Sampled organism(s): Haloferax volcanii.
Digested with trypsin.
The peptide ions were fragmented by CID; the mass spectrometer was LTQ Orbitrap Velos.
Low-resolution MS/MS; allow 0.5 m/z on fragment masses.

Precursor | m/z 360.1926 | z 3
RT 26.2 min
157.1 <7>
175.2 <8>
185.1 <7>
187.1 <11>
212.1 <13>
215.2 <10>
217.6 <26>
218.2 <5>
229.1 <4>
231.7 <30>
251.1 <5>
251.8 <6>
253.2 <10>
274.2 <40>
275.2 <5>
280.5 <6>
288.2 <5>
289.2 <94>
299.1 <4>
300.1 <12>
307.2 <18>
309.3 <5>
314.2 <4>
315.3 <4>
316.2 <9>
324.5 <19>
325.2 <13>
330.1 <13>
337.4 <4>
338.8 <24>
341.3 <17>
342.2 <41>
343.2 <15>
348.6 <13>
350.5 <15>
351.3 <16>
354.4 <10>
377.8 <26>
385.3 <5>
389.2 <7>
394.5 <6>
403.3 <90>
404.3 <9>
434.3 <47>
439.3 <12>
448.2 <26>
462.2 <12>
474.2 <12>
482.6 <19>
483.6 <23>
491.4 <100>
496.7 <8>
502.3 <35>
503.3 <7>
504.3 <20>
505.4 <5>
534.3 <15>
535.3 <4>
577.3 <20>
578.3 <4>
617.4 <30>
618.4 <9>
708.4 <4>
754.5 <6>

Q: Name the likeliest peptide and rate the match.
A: PNIHDVEVR (0.99)

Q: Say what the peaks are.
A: 157.1 is y1-H2O | 175.2 is y1 | 212.1 is b2 | 231.7 is b4 2+ | 251.8 is y4 2+ | 274.2 is y2 | 289.2 is b5 2+ | 307.2 is b3-H2O | 309.3 is y5 2+ | 325.2 is b3 | 338.8 is b6 2+ | 354.4 is precursor-H2O 3+ | 377.8 is y6 2+ | 385.3 is y3-H2O | 403.3 is y3 | 404.3 is y3 13C | 434.3 is y7 2+ | 462.2 is b4 | 491.4 is y8 2+ | 502.3 is y4 | 503.3 is y4 13C | 577.3 is b5 | 578.3 is b5 13C | 617.4 is y5 | 618.4 is y5 13C | 754.5 is y6

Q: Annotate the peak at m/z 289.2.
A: Assignment for m/z 289.2: b5 2+, i.e. the first 5 residues (PNIHD), charge 2+.

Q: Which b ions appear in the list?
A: b2, b3, b4, b5 and b6.

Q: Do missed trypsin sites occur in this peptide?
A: Zero.